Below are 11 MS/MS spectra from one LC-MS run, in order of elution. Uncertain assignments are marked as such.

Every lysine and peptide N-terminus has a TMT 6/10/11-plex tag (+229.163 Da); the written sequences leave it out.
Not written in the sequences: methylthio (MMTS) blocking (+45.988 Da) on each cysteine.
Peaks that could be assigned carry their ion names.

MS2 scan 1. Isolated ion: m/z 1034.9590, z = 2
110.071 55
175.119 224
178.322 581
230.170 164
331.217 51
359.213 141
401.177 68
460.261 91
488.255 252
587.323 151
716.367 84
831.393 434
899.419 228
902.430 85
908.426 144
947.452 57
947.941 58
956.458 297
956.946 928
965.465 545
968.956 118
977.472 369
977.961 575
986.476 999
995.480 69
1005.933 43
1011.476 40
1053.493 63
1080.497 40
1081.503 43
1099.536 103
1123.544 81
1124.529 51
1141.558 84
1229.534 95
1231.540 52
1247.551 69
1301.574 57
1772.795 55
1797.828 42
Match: no peptide assigned

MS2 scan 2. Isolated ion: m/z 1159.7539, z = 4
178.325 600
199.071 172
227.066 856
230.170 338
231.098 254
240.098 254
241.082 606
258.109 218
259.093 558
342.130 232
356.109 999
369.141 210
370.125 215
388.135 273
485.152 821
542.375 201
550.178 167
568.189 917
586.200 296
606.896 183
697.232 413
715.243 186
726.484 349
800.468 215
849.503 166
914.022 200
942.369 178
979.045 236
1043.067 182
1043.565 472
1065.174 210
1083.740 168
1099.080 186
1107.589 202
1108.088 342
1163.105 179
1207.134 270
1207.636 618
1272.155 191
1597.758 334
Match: unassigned

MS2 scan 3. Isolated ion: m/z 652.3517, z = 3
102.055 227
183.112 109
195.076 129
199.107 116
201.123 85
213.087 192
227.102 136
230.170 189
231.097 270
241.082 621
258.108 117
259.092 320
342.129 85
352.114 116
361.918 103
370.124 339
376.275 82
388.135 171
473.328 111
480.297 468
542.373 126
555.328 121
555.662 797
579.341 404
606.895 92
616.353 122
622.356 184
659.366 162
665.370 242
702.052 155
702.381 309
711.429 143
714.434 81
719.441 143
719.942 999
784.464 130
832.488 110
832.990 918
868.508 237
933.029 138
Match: no reliable match

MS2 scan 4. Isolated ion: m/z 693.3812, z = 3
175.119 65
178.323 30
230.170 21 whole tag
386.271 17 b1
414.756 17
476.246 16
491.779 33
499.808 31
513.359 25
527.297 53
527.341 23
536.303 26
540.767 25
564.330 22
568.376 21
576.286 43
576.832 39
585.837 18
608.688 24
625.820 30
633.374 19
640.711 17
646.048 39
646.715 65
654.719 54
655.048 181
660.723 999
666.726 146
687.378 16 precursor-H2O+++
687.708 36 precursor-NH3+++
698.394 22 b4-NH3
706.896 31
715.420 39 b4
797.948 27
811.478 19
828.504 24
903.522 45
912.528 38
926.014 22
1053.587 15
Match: RIESWALGNSETEK - 0.30; else ELRSRTFPSAEDVVSR - 0.15

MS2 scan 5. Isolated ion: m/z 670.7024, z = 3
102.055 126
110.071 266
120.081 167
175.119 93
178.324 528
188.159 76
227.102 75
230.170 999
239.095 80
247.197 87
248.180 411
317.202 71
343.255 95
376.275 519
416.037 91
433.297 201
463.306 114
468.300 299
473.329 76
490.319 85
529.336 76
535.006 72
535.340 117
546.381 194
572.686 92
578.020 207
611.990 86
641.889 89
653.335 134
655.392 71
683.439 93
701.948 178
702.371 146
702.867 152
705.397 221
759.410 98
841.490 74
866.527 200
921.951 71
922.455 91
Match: unidentified

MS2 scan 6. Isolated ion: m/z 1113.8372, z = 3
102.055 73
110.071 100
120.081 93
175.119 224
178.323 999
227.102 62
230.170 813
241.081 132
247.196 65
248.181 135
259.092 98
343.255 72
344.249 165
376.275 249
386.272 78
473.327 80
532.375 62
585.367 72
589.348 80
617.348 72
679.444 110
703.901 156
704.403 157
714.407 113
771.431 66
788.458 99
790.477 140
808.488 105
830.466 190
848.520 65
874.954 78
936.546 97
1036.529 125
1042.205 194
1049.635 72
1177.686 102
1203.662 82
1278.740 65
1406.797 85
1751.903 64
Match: unassigned

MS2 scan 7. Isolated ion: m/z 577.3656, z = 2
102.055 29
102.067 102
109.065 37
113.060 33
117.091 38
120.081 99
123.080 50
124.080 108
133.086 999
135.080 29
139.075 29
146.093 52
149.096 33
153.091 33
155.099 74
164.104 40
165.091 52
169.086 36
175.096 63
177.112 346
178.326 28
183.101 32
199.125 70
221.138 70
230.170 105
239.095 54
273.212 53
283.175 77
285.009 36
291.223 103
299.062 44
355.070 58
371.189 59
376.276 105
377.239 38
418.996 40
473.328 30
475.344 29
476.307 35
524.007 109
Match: no confident match

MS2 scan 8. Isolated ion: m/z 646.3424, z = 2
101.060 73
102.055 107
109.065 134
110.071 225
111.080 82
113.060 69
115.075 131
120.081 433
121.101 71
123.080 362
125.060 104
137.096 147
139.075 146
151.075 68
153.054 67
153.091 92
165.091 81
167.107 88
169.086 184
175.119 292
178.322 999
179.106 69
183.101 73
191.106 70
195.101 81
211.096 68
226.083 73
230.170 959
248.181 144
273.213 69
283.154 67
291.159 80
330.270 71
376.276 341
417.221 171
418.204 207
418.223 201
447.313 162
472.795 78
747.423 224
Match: unassigned

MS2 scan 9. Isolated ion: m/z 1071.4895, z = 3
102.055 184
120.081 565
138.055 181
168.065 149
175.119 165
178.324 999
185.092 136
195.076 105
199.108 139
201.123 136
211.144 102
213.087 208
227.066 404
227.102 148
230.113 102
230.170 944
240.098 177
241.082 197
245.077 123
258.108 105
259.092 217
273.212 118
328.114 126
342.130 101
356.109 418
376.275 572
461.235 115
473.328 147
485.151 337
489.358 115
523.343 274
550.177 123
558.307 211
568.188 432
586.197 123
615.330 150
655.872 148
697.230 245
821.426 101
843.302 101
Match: no peptide assigned

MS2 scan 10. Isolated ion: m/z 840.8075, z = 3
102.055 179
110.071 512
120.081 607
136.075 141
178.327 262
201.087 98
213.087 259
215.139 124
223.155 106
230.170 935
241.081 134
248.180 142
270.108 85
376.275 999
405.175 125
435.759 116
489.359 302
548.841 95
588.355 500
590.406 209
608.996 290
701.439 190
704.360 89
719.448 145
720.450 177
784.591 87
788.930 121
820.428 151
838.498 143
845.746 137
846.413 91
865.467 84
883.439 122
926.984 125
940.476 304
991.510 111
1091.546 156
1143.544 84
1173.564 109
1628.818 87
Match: unknown

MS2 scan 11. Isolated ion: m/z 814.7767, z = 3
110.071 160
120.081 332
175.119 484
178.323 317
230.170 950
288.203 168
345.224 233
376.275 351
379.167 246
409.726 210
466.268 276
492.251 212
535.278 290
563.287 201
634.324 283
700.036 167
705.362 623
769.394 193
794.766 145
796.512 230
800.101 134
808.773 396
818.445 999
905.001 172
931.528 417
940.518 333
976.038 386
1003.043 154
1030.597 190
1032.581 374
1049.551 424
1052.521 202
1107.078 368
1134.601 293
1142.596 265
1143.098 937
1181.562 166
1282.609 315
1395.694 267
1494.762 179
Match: no peptide assigned

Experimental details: Organism of origin: Mus musculus. Recorded for this sample: strain: C57BL/6J; material: quadriceps muscle; extract: TiO2 phosphopeptide enrichment (acetyl-lysine flow-through); sex: female; mixed groups: young, aged, aged + Corylin, pooled reference. Cleavage enzyme: trypsin. What were the spectra measured on? Orbitrap Fusion Lumos.